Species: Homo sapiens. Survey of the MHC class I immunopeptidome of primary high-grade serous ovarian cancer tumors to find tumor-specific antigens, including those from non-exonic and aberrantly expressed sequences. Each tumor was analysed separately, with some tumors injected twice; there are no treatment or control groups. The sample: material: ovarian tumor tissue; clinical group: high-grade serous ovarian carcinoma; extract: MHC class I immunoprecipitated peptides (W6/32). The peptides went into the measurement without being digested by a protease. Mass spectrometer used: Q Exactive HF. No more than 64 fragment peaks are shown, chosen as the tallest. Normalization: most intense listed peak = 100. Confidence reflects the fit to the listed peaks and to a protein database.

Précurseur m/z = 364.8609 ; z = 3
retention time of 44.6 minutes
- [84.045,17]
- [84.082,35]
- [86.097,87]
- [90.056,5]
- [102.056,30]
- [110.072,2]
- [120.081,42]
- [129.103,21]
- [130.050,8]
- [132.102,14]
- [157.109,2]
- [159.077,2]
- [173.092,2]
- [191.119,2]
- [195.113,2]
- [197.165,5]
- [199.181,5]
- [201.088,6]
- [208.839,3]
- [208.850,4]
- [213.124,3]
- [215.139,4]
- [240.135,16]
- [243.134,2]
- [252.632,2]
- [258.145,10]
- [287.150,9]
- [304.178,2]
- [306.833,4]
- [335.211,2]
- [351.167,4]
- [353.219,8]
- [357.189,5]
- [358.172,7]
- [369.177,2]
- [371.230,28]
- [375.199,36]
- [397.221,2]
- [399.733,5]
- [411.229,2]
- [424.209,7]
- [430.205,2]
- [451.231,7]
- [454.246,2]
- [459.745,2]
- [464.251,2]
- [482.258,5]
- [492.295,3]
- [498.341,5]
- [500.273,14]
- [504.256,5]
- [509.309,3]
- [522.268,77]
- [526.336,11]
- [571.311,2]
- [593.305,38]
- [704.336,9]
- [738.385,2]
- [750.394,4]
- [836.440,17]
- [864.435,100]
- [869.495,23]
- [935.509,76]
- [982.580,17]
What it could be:
1) KELEAFREA, probability 99%
Molecular formula: C48H77N13O16; Monoisotopic mass: 1091.5611 Da; Error: -0.2 ppm; Intensity explained: 56%; Cleavages seen: 6 of 8; Precursor neutral mass: 1091.561 Da
Identified fragments: y1 90.056 | y3 375.199 | y4 522.268 | y5 593.305 | b2 258.145 | b3 371.230 | b4 500.273 | b5 571.311 | y2-18 201.088 | y3-18 357.189 | y3-17 358.172 | y4-18 504.256 | y4-18^2 252.632 | y6-18 704.336 | b2-18 240.135 | b3-18 353.219 | b4-18 482.258 | internal EL-28 215.139 | internal EL 243.134 | internal FR 304.178 | imm E-18 84.045 | imm K-17 84.082 | imm L/I 86.097 | imm E 102.056 | imm F 120.081